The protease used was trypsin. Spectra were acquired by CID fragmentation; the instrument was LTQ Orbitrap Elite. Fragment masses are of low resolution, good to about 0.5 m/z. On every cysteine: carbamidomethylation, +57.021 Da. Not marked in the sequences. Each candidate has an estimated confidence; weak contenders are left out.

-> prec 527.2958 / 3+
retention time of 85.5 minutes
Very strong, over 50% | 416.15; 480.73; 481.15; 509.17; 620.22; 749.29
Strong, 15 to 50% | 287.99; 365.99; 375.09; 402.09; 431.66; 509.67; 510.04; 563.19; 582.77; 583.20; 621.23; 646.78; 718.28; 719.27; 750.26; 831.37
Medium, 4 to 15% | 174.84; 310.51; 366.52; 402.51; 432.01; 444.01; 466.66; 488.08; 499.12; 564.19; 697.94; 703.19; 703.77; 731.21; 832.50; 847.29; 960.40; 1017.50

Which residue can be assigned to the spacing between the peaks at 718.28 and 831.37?
Observed 113.09, residue mass 113.08, matched to leucine or isoleucine (L/I).

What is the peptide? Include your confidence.
ALHPWLLEGFQIR, 99%

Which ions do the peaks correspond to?
287.99 [y_2] | 310.51 [y_5^2+] | 375.09 [y_6^2+] | 416.15 [y_3] | 431.66 [y_7^2+] | 480.73 [b_8^2+] | 488.08 [y_8^2+] | 509.17 [b_9^2+] | 563.19 [y_4] | 564.19 [y_4 isotope] | 582.77 [b_10^2+] | 620.22 [y_5] | 621.23 [y_5 isotope] | 646.78 [b_11^2+] | 703.77 [b_12^2+] | 718.28 [b_6] | 719.27 [b_6 isotope] | 749.29 [y_6] | 750.26 [y_6 isotope] | 831.37 [b_7] | 832.50 [b_7 isotope] | 960.40 [b_8] | 1017.50 [b_9]

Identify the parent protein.
Inositol-1-monophosphatase (HLI17_12230, A0A7Y2W5V1, Rhizobium laguerreae), residues 264 to 276.

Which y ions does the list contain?
y2, y3, y4, y5, y6, y7 and y8.

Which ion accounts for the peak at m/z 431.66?
m/z 431.66 is assigned as y_7^2+, that is, the last 7 residues (LEGFQIR), charge 2+.